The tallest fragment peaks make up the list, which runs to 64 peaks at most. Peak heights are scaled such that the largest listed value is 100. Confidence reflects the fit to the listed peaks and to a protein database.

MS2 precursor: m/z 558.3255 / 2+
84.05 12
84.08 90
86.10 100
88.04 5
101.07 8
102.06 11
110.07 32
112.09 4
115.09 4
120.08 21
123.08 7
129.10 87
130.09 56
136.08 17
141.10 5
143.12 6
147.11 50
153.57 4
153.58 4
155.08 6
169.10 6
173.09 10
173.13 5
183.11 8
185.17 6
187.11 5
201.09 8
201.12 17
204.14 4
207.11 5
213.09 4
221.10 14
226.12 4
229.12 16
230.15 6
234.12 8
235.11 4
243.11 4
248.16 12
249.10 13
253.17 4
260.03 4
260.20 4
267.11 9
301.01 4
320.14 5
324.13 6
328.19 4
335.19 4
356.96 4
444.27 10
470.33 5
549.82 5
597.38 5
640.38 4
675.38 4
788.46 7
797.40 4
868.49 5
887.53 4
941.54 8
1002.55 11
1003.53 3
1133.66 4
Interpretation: LDVLRSPSTK
Posterior probability: 99%
Mods: none
Chemical formula: C48H86N14O16
Calculated monoisotopic mass: 1114.6346 Da
Mass error: +1.6 ppm
Share of listed intensity explained: 61%
Bonds covered: 8 of 9
From protein: ATP-binding protein (NITMOv2_0506, A0A0K2G8N2)
Protein positions: 637-646
Observed mass: 1114.636 Da
Assigned peaks: 84.08 (Imm-K-NH3), 86.10 (Imm-L/I), 88.04 (Imm-D), 112.09 (Imm-R-NH3), 129.10 (y1-H2O), 130.09 (y1-NH3), 147.11 (y1), 201.12 (a2), 229.12 (b2), 230.15 (y2-H2O), 248.16 (y2), 328.19 (b3), 335.19 (y3), 444.27 (y8++), 549.82 (parent-NH3++), 597.38 (b5), 675.38 (y6), 788.46 (y7), 868.49 (b8), 887.53 (y8), 1002.55 (y9)

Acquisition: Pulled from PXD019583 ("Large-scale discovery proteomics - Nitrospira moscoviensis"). Sample from Nitrospira moscoviensis. Soluble proteins: bead/sonication lysis, TCA precipitation, urea, DTT/IAM, trypsin, high pH RP fractionation (8 fractions). Membranes: French press, ultracentrifugation, DDM solubilisation, LysC/trypsin/chymotrypsin digests, Oasis HLB. Nano-LC DDA on Q Exactive Plus, duplicate injections. Sample conditions: strain: M-1; genome: NZ_CP011801.1; material: cells; medium: NOB mineral salts medium with nitrite; setting: membrane bioreactor, steady state; extract: membrane protein fraction (DDM solubilised). The protease used was trypsin.